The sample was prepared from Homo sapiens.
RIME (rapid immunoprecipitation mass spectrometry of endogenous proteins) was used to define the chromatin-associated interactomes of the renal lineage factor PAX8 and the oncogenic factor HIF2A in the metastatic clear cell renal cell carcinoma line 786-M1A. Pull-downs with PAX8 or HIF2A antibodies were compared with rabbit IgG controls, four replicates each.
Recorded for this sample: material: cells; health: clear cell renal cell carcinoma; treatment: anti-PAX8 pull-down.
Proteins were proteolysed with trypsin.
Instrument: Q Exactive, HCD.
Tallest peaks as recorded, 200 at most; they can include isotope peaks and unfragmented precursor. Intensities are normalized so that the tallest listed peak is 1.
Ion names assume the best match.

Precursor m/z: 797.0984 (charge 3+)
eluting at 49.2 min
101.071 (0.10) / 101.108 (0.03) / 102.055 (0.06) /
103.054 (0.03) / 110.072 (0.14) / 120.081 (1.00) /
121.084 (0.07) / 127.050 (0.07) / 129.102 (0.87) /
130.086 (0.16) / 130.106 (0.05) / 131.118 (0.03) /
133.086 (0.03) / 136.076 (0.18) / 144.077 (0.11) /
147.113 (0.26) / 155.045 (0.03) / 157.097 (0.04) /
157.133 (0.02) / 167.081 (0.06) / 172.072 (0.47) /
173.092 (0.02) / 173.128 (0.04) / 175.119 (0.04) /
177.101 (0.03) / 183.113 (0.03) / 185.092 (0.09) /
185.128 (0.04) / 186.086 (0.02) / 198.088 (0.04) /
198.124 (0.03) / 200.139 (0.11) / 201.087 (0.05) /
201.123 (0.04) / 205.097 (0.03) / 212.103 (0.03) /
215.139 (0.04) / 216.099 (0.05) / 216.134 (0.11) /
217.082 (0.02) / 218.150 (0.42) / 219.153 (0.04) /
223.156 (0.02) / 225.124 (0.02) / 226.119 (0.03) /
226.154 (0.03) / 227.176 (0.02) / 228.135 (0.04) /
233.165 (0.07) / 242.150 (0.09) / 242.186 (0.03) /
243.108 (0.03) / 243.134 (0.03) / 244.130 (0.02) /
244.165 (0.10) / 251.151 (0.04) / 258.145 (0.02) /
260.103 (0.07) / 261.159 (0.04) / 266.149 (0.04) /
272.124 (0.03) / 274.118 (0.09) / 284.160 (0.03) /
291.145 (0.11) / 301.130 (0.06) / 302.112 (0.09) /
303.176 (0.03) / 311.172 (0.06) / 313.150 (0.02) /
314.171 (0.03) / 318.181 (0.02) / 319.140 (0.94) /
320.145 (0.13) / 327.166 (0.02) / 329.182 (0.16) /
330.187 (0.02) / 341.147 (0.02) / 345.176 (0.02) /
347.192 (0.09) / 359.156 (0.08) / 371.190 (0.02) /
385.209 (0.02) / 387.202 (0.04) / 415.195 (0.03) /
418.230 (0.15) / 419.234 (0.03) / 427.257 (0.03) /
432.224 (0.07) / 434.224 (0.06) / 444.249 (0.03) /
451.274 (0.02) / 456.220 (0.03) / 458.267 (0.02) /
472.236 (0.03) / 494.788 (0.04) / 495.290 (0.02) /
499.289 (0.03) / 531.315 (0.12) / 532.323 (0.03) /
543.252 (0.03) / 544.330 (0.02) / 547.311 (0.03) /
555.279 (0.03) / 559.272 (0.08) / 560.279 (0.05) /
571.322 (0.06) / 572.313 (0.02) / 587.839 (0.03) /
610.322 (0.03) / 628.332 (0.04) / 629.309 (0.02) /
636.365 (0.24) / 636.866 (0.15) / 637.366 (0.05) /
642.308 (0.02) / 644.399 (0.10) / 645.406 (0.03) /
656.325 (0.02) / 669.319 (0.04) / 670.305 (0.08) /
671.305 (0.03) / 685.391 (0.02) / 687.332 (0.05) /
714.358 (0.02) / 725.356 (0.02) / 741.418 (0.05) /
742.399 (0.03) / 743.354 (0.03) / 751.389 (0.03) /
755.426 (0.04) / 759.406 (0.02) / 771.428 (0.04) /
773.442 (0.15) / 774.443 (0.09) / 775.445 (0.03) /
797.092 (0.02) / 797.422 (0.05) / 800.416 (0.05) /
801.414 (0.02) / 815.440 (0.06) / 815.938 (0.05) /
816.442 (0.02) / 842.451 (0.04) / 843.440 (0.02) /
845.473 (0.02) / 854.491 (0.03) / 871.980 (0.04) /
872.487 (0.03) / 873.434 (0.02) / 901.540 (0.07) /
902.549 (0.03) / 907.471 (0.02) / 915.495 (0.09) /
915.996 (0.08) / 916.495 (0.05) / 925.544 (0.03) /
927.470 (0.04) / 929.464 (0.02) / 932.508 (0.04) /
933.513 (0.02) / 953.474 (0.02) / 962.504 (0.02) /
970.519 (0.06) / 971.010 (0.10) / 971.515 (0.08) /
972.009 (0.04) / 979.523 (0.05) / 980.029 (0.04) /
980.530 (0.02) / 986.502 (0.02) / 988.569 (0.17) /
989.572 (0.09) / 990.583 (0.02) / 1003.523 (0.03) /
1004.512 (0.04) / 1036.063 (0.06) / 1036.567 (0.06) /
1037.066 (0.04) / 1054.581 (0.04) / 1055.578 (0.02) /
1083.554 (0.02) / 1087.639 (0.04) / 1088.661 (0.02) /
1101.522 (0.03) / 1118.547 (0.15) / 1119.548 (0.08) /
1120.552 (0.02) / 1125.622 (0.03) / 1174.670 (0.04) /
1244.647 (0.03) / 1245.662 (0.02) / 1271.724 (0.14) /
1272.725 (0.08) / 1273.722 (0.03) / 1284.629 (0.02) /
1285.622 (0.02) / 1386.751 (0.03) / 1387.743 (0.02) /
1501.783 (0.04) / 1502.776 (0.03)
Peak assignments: [(147.113, "y1 +K"), (218.150, "y2 +A"), (347.192, "y3 +E"), (418.230, "y4 +A"), (531.315, "y5 +L"), (644.399, "y6 +I"), (773.442, "y7 +E"), (901.540, "y8 +K"), (451.274, "y8(2+)"), (988.569, "y9 +S"), (494.788, "y9(2+)"), (1087.639, "y10 +V"), (1174.670, "y11 +S"), (587.839, "y11(2+)"), (1271.724, "y12 +P"), (636.365, "y12(2+)"), (1386.751, "y13 +D"), (1501.783, "y14 +D"), (751.389, "y14(2+)"), (815.440, "y15(2+) +K"), (871.980, "y16(2+) +L"), (915.495, "y17(2+) +S"), (979.523, "y18(2+) +Q"), (1036.063, "y19(2+) +I"), (172.072, "b2 +NG"), (319.140, "b3 +F"), (432.224, "b4 +I"), (1003.523, "b9"), (1118.547, "b10 +D"), (873.434, "b16(2+)"), (129.102, "y1-H2O"), (130.086, "y1-NH3"), (200.139, "y2-H2O"), (201.123, "y2-NH3"), (329.182, "y3-H2O"), (755.426, "y7-H2O"), (970.519, "y18-H2O(2+)"), (971.010, "y18-NH3(2+)"), (155.045, "b2-NH3"), (301.130, "b3-H2O"), (302.112, "b3-NH3"), (415.195, "b4-NH3"), (543.252, "b5-NH3"), (629.309, "b6-H2O"), (986.502, "b9-NH3"), (1101.522, "b10-NH3"), (1284.629, "b12-H2O"), (144.077, "a2"), (291.145, "a3"), (797.092, "precursor(3+)"), (157.097, "internal PS-CO"), (157.133, "internal LA-CO"), (167.081, "internal PS-H2O"), (173.092, "internal AE-CO"), (177.101, "internal GF-CO"), (185.092, "internal PS"), (185.128, "internal LA"), (198.088, "internal QS-H2O"), (198.124, "internal SK-H2O"), (201.087, "internal AE"), (205.097, "internal GF"), (215.139, "internal EI-CO"), (216.099, "internal QS"), (216.134, "internal SK"), (225.124, "internal EI-H2O"), (227.176, "internal IL"), (233.165, "internal FI-CO"), (242.150, "internal IQ"), (242.186, "internal LK"), (243.134, "internal EI"), (244.130, "internal KD"), (258.145, "internal KE"), (261.159, "internal FI"), (266.149, "internal PSV-H2O"), (272.124, "internal AEA"), (284.160, "internal PSV"), (314.171, "internal LAE"), (318.181, "internal GFI"), (327.166, "internal SKE-H2O"), (345.176, "internal SKE"), (359.156, "internal KDD"), (371.190, "internal PSVS"), (385.209, "internal LAEA"), (427.257, "internal EILA"), (444.249, "internal SLKD"), (499.289, "internal PSVSK"), (628.332, "internal PSVSKE"), (101.071, "Imm-Q"), (101.108, "Imm-K"), (102.055, "Imm-E"), (120.081, "Imm-F"), (121.084, "Imm-F+i"), (130.106, "y1-H2O+i"), (219.153, "y2+i"), (320.145, "b3+i"), (330.187, "y3-H2O+i"), (419.234, "y4+i"), (495.290, "y9(2+)+i"), (532.323, "y5+i"), (636.866, "y12(2+)+i"), (637.366, "y12(2+)+2i"), (645.406, "y6+i"), (774.443, "y7+i"), (775.445, "y7+2i"), (797.422, "precursor(3+)+i"), (815.938, "y15(2+)+i"), (816.442, "y15(2+)+2i"), (872.487, "y16(2+)+i"), (902.549, "y8+i"), (915.996, "y17(2+)+i"), (916.495, "y17(2+)+2i"), (971.515, "y18-NH3(2+)+i"), (972.009, "y18-NH3(2+)+2i"), (980.029, "y18(2+)+i"), (980.530, "y18(2+)+2i"), (989.572, "y9+i"), (990.583, "y9+2i"), (1036.567, "y19(2+)+i"), (1037.066, "y19(2+)+2i"), (1119.548, "b10+i"), (1120.552, "b10+2i"), (1272.725, "y12+i"), (1273.722, "y12+2i"), (1285.622, "b12-H2O+i"), (1387.743, "y13+i"), (1502.776, "y14+i")]
Rank 1: NGFIQSLKDDPSVSKEILAEAK
Certainty: 99%
Modified residues: none; Monoisotopic mass: 2388.2537 Da; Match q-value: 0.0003; From protein: Immunoglobulin G-binding protein A (spa, P38507); Residues: 297-318; Taxon: Staphylococcus aureus; Neutral mass: 2388.273 Da